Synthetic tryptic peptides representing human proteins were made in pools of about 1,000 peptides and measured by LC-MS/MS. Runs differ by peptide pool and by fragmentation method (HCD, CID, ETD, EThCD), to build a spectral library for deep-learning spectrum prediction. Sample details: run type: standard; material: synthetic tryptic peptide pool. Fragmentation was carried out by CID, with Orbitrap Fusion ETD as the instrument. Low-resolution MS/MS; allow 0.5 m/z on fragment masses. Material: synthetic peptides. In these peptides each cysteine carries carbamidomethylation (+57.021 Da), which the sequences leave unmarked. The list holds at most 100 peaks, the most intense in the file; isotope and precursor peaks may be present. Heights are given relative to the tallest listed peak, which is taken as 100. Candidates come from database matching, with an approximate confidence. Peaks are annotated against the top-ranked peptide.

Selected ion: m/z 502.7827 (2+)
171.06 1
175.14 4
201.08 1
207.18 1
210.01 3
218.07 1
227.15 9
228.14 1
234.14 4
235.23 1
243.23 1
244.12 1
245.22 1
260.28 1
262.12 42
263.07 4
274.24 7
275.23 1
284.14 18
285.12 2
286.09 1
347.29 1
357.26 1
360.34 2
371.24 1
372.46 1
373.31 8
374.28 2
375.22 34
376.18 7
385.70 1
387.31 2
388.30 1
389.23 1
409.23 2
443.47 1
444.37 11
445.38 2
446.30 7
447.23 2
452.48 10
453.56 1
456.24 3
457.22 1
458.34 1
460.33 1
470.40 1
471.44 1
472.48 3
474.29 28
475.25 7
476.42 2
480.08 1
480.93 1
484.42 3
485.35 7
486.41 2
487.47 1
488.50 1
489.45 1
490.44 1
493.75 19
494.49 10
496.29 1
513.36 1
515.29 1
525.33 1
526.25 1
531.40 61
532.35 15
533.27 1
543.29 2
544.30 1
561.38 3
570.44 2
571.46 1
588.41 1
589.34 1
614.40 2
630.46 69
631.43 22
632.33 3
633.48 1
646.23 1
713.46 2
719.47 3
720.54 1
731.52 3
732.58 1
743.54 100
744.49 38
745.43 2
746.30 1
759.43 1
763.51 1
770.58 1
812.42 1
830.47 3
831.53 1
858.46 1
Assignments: 175.14 = y_1 +R, 274.24 = y_2 +V, 373.31 = y_3 +V, 444.37 = y_4 +A, 531.40 = y_5 +S, 630.46 = y_6 +V, 743.54 = y_7 +L, 452.48 = y_8^2+ +C, 262.12 = b_2 +TC, 375.22 = b_3 +L, 474.29 = b_4 +V, 561.38 = b_5 +S, 632.33 = b_6 +A, 731.52 = b_7 +V, 830.47 = b_8 +V, 456.24 = b_4-H2O, 614.40 = b_6-H2O, 234.14 = a_2, 446.30 = a_4, 493.75 = p-H2O^2+, 374.28 = y_3 M+1, 376.18 = b_3 M+1, 445.38 = y_4 M+1, 457.22 = b_4-H2O M+1, 475.25 = b_4 M+1, 532.35 = y_5 M+1, 631.43 = y_6 M+1, 633.48 = b_6 M+1, 732.58 = b_7 M+1, 744.49 = y_7 M+1, 831.53 = b_8 M+1
Best candidate: TCLVSAVVR
Reliability: near certain, 99%
Mods: only the fixed ones
Elemental formula: C42H77N13O13S
Precursor mass error: +2.4 ppm
Share of listed intensity explained: 80%
Bond coverage: 8 of 8
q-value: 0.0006
Residues the ladder does not order: none